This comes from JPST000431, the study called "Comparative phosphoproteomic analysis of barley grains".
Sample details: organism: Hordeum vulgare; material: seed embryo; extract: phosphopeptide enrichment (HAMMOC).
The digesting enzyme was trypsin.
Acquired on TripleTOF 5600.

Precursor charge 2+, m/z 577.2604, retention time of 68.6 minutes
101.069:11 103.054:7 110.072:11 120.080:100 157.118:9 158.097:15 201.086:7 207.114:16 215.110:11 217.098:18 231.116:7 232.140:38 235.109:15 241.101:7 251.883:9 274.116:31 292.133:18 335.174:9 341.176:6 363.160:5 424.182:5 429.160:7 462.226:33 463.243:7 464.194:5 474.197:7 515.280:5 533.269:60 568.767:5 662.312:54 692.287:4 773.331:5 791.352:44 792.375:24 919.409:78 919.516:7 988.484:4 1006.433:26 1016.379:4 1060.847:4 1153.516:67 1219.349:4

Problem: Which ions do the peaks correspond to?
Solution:
| m/z | ion |
|---|---|
| 232.140 | y2 +GR |
| 462.226 | y4 +TE |
| 533.269 | y5 +A |
| 662.312 | y6 +E |
| 791.352 | y7 +E |
| 919.409 | y9 +GA |
| 1006.433 | y10 +S |
| 235.109 | b2 +FS |
| 292.133 | b3 +G |
| 363.160 | b4 +A |
| 692.287 | b7 +EEA |
| 215.110 | y2-NH3 |
| 773.331 | y7-H2O |
| 217.098 | b2-H2O |
| 274.116 | b3-H2O |
| 474.197 | b5-H2O |
| 207.114 | a2 |
| 1153.516 | prec |
| 201.086 | AE internal |
| 120.080 | Imm-F |

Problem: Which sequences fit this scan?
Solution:
#1 FSGAEEATEGR	firm